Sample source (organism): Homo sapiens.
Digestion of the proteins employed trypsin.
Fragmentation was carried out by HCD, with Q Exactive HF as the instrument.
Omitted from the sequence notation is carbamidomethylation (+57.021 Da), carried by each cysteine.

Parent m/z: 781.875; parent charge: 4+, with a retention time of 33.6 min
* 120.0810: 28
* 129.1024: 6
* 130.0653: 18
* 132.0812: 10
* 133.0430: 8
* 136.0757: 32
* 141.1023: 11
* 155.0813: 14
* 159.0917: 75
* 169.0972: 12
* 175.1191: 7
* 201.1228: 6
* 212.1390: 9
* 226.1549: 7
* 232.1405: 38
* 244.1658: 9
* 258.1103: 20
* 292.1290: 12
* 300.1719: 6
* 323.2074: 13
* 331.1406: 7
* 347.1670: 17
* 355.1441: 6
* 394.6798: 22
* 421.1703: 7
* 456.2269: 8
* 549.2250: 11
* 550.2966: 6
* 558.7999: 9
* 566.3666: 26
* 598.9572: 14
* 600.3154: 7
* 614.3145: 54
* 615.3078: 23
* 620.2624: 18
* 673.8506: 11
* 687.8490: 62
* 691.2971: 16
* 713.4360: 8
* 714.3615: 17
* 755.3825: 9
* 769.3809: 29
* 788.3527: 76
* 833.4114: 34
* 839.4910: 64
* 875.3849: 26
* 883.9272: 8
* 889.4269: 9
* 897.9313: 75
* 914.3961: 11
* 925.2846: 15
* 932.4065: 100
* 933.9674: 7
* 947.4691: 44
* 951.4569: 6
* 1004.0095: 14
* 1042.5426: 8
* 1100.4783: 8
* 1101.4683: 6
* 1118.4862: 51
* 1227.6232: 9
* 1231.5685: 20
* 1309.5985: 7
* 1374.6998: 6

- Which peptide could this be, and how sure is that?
  1. RFSSHVGGTLGQFYQEVLWGSPAASDDGR	0.99

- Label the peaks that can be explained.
  175.12 → y1
232.14 → y2
347.17 → y3
549.23 → y5
620.26 → y6
691.30 → y7
788.35 → y8
394.68 → y8 2+
875.38 → y9
932.41 → y10
1118.49 → y11
1231.57 → y12
714.36 → b6
1042.54 → b10
1227.62 → b12
614.31 → b12 2+
1374.70 → b13
687.85 → b13 2+
769.38 → b14 2+
833.41 → b15 2+
897.93 → b16 2+
598.96 → b16 3+
947.47 → b17 2+
1004.01 → b18 2+
914.40 → y10-H2O
1100.48 → y11-H2O
1101.47 → y11-NH3
456.23 → b9-H2O 2+
141.10 → internal-PA-CO
169.10 → internal-PA
258.11 → internal-QE
292.13 → internal-YQ
300.17 → internal-LW
331.14 → internal-WGS
421.17 → internal-YQE
120.08 → imm F
136.08 → imm Y
159.09 → imm W